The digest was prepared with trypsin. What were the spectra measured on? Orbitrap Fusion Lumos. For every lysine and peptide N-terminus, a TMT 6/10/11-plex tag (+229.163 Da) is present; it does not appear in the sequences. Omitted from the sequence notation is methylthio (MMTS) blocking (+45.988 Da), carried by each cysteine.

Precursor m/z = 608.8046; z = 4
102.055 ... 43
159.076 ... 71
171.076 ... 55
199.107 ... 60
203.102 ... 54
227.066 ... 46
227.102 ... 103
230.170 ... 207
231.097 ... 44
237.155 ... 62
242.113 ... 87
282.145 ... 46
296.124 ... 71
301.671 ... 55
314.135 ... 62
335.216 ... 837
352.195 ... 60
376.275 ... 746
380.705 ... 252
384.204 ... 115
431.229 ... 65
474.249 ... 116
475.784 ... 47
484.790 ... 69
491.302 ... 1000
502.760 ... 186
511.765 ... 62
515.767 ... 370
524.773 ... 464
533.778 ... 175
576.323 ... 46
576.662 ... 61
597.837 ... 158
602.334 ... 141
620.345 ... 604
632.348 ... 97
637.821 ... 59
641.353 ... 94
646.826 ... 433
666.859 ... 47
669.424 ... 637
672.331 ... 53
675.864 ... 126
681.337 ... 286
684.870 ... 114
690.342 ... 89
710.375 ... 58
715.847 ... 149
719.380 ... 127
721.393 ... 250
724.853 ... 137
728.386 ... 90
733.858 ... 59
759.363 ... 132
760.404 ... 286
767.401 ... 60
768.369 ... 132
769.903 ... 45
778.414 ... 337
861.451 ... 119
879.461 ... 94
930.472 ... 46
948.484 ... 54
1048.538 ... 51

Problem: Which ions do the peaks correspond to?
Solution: y1 (376.28); y2 (491.30); y3 (620.35); y4 (721.39); y5 (778.41); y6 (879.46); b2++ (237.16); b4 (767.40); b4++ (384.20); b7++ (533.78); b9++ (646.83); b10++ (690.34); b11++ (733.86); y3-H2O (602.33); y3-H2O++ (301.67); y4-H2O++ (352.20); y5-H2O (760.40); y5-H2O++ (380.71); y6-H2O (861.45); y6-H2O++ (431.23); b4-H3PO4 (669.42); b4-H3PO4++ (335.22); b6-H2O++ (474.25); b7-H2O (1048.54); b7-H3PO4++ (484.79); b7-H2O++ (524.77); b9-H3PO4++ (597.84); b9-H2O++ (637.82); b10-H3PO4++ (641.35); b10-H2O++ (681.34); b11-H3PO4++ (684.87); b11-H2O++ (724.85); b12-H3PO4++ (728.39); b12-H2O++ (768.37); internal TG (159.08); internal PT (199.11); internal TT (203.10); internal PE (227.10); internal TE (231.10); internal PES-H2O (296.12); internal PES (314.14); E immonium (102.06); intact tag (230.17)

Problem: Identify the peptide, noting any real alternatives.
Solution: SRLT[+79.9663]PTTPESSSTGTEDK (confidence 0.85); S[+79.9663]RLTPTTPESSSTGTEDK (confidence 0.15)
The fragments leave the site open.

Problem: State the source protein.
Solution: Sequestosome-1 (Sqstm1, Q64337), residues 266 to 283.

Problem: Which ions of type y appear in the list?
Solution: y1, y2, y3, y4, y5 and y6.

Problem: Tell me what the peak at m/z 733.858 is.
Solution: At m/z 733.858: b11++, corresponding to the first 11 residues (SRLTPTTPESS), charge 2+.